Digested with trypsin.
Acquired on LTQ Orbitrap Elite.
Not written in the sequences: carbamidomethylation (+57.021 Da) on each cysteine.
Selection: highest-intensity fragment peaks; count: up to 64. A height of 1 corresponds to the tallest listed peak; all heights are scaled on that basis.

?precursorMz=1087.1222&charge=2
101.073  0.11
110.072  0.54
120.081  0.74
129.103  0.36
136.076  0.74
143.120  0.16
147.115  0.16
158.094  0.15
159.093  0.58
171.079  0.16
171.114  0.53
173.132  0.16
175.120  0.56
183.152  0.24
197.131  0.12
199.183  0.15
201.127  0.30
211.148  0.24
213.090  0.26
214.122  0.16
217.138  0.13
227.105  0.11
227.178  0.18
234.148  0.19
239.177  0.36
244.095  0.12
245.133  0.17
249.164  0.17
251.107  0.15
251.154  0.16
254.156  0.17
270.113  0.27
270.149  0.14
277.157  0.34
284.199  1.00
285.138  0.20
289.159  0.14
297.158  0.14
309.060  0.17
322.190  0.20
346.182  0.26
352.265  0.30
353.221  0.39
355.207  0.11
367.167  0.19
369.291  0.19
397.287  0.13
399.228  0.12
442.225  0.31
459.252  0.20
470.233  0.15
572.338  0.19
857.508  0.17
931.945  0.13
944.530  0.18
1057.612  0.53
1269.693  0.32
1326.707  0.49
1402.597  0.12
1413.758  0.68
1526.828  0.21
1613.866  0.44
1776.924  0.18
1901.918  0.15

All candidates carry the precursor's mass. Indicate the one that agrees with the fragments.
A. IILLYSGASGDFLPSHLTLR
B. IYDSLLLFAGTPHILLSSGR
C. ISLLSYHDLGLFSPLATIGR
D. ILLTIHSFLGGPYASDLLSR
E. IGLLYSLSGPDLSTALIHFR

E (IGLLYSLSGPDLSTALIHFR). Matched b and y ions stand at 3 for A, 2 for B, 2 for C, 2 for D and 16 for E.

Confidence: firm, 99%
Marked peaks:
| m/z | ion |
|---|---|
| 110.072 | H immonium |
| 120.081 | F immonium |
| 136.076 | Y immonium |
| 143.120 | a2 |
| 158.094 | y1-NH3 |
| 171.114 | b2 |
| 175.120 | y1 |
| 199.183 | internal LL-CO |
| 213.090 | internal PD |
| 227.178 | internal LL |
| 249.164 | internal LY-CO |
| 277.157 | internal LY |
| 284.199 | b3 |
| 285.138 | internal HF |
| 322.190 | y2 |
| 369.291 | a4 |
| 397.287 | b4 |
| 442.225 | y3-NH3 |
| 459.252 | y3 |
| 572.338 | y4 |
| 857.508 | y7 |
| 944.530 | y8 |
| 1057.612 | y9 |
| 1269.693 | y11 |
| 1326.707 | y12 |
| 1413.758 | y13 |
| 1526.828 | y14 |
| 1613.866 | y15 |
| 1776.924 | y16 |